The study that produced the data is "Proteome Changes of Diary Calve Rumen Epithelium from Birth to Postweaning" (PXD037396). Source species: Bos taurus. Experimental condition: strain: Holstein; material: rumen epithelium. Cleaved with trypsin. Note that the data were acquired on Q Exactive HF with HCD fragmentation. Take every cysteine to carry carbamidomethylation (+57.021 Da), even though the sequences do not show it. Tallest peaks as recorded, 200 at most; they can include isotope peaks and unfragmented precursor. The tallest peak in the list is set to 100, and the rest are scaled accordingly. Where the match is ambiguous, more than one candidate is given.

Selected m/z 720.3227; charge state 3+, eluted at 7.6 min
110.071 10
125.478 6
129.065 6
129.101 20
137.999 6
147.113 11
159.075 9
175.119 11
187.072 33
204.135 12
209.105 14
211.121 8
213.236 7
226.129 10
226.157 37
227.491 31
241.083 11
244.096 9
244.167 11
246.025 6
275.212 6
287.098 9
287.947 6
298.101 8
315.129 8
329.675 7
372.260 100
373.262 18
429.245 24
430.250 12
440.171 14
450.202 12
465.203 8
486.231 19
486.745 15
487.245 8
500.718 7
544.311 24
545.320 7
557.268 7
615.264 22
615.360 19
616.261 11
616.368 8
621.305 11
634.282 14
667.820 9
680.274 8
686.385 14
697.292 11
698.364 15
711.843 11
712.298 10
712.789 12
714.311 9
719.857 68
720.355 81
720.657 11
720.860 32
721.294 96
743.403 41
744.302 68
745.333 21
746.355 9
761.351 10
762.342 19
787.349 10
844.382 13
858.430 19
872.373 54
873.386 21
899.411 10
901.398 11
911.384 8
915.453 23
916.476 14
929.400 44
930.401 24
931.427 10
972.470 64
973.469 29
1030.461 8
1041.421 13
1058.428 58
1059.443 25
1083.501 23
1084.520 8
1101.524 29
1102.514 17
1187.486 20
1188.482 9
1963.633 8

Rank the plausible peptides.
AREEEEQGEEGGDGAAGDPKK (99%)

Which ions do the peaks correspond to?
147.113 -> y_1; 275.212 -> y_2; 372.260 -> y_3; 544.311 -> y_5; 686.385 -> y_7; 743.403 -> y_8; 858.430 -> y_9; 915.453 -> y_10; 972.470 -> y_11; 486.745 -> y_11(2+); 1101.524 -> y_12; 486.231 -> b_4; 615.264 -> b_5; 744.302 -> b_6; 872.373 -> b_7; 929.400 -> b_8; 465.203 -> b_8(2+); 1058.428 -> b_9; 1187.486 -> b_10; 129.101 -> y_1-H2O; 1083.501 -> y_12-H2O; 211.121 -> b_2-NH3; 911.384 -> b_8-H2O; 1041.421 -> b_9-NH3; 844.382 -> a_7; 901.398 -> a_8; 714.311 -> p-H2O(3+); 129.065 -> GA internal; 159.075 -> GE-CO internal; 187.072 -> GE internal; 226.157 -> PK internal; 287.098 -> GGDG internal; 315.129 -> EQG internal; 373.262 -> y_3 13C; 487.245 -> y_11(2+) 13C; 930.401 -> b_8 13C; 973.469 -> y_11 13C; 1188.482 -> b_10 13C

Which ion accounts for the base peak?
m/z 372.260, ion y_3, the last 3 residues (PKK), charge 1+.

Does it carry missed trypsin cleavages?
n = 2; after R2 and K20.